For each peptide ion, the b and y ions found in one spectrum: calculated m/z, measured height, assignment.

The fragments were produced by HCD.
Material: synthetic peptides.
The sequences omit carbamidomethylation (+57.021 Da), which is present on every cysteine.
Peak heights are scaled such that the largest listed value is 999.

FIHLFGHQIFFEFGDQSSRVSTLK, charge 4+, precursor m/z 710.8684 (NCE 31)
147.113 294 y1
260.197 100 y2
261.160 141 b2
398.219 441 b3
426.729 79 b7^2
448.277 37 y4
490.759 999 b8^2
503.288 224 y9^2
511.303 99 b4
547.301 293 b9^2
560.801 42 y10^2
583.293 98 y15^3
589.312 173 y11^2
620.835 180 b10^2
662.846 401 y12^2
694.369 82 b11^2
709.360 133 y18^3
715.393 43 b6
727.368 316 y13^2
728.367 197 y19^3
758.890 109 b12^2
777.390 155 y20^3
800.902 519 y14^2
815.085 257 y21^3
852.452 171 b7
860.771 246 y22^3
861.092 331 b22^3
874.436 731 y15^2
930.978 296 y16^2
980.510 92 b8
995.007 83 y17^2
1005.569 63 y9
1093.594 63 b9
1165.582 35 y20^2
1177.617 63 y11
1240.663 37 b10
1324.686 57 y12

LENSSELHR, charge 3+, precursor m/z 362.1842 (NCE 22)
156.593 21 y2^2
175.119 147 y1
213.135 68 y3^2
243.134 360 b2
277.656 14 y4^2
312.178 264 y2
321.172 93 y5^2
357.177 26 b3
364.688 305 y6^2
421.709 999 y7^2
425.262 253 y3
444.209 12 b4
486.231 663 y8^2
531.241 11 b5
554.305 162 y4
641.337 311 y5
660.284 19 b6
728.369 202 y6
842.411 13 y7

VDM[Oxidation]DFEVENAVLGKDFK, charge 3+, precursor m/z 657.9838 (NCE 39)
147.113 365 y1
215.103 307 b2
294.181 999 y2
297.666 8 y5^2
354.208 56 y6^2
362.138 126 b3
403.742 20 y7^2
409.208 415 y3
439.261 15 y8^2
477.165 147 b4
496.282 19 y9^2
537.303 165 y4
560.803 15 y10^2
594.325 779 y5
610.338 25 y11^2
624.233 61 b5
674.859 16 y12^2
707.409 738 y6
748.393 14 y13^2
753.276 170 b6
805.907 7 y14^2
806.477 254 y7
852.344 51 b7
877.514 141 y8
981.387 24 b8
991.557 147 y9
1120.600 148 y10
1166.467 8 b10
1219.668 71 y11
1348.711 35 y12
1495.779 14 y13
1610.806 10 y14

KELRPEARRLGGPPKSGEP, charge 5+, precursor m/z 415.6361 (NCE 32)
116.071 999 y1
377.216 30 b6^2
441.249 39 y13^3
455.269 61 b12^3
487.620 80 b13^3
490.785 45 b8^2
519.971 261 b14^3
562.669 94 b15^3
753.425 58 b6
779.452 76 b14^2

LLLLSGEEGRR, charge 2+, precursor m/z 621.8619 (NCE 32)
175.119 548 y1
227.175 999 b2
340.259 431 b3
388.242 136 y3
395.694 61 y7^2
452.236 149 y8^2
453.344 44 b4
508.778 567 y9^2
517.284 118 y4
565.320 259 y10^2
646.327 39 y5
703.348 182 y6
790.380 314 y7
903.464 201 y8
1016.548 224 y9
1068.605 112 b10

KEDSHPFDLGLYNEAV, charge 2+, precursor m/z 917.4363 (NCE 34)
118.086 192 y1
189.123 160 y2
258.145 34 b2
318.166 47 y3
373.172 159 b3
432.209 60 y4
460.204 37 b4
478.709 142 b8^2
535.251 68 b9^2
563.762 536 b10^2
595.272 32 y5
597.263 999 b5
620.304 463 b11^2
687.838 115 y12^2
694.315 57 b6
701.836 167 b12^2
758.857 191 b13^2
823.378 210 b14^2
841.384 127 b7
858.897 58 b15^2
956.411 305 b8
1069.495 185 b9
1126.516 318 b10
1239.600 407 b11
1374.669 50 y12
1402.664 95 b12

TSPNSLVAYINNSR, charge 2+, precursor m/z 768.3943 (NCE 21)
175.119 14 y1
189.087 18 b2
262.151 12 y2
286.140 1 b3
376.194 13 y3
400.183 10 b4
487.215 17 b5
490.237 69 y4
600.299 76 b6
603.321 82 y5
674.354 999 y12^2
699.367 83 b7
717.870 27 y13^2
766.384 136 y6
770.404 42 b8
837.421 242 y7
933.468 23 b9
936.490 194 y8
1046.552 12 b10
1049.574 34 y9
1136.606 24 y10
1160.595 3 b11
1250.649 10 y11
1274.638 2 b12
1347.702 17 y12

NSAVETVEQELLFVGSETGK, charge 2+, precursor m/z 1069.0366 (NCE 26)
147.113 28 y1
202.082 272 b2
204.134 103 y2
273.119 672 b3
305.182 155 y3
372.188 378 b4
434.225 80 y4
501.230 158 b5
521.257 146 y5
578.278 999 y6
602.278 148 b6
677.346 438 y7
701.346 111 b7
824.415 698 y8
830.389 96 b8
937.499 345 y9
958.448 46 b9
1050.583 238 y10
1087.490 155 b10
1179.626 225 y11
1200.574 136 b11
1307.684 248 y12
1313.658 95 b12
1436.727 557 y13
1460.727 48 b13
1535.795 183 y14
1559.795 22 b14
1636.843 225 y15
1765.885 225 y16
1864.954 57 y17
1935.991 15 y18

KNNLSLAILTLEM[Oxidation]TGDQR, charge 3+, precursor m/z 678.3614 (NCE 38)
175.119 214 y1
303.178 999 y2
357.188 17 b3
371.216 52 b7^2
418.204 38 y3
427.758 13 b8^2
470.272 66 b4
475.226 207 y4
534.824 36 b10^2
557.304 108 b5
576.274 258 y5
670.388 203 b6
723.309 142 y6
741.425 569 b7
852.352 227 y7
854.509 406 b8
965.436 104 y8
967.594 57 b9
1066.483 93 y9
1068.641 38 b10
1179.567 19 y10

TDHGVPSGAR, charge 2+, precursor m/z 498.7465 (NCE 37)
175.119 147 y1
354.141 95 b3
390.709 208 y8^2
411.162 228 b4
487.262 999 y5
510.231 39 b5
586.331 174 y6
643.352 675 y7
780.411 36 y8

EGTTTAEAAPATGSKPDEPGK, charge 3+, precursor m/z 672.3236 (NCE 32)
147.113 192 y1
187.071 169 b2
288.119 115 b3
301.187 287 y3
592.301 999 y12^2
627.820 290 y13^2
642.309 230 y6
727.860 296 y15^2
763.378 334 y16^2
813.902 138 y17^2
914.458 192 y9
1015.505 184 y10
1086.543 124 y11
1183.595 654 y12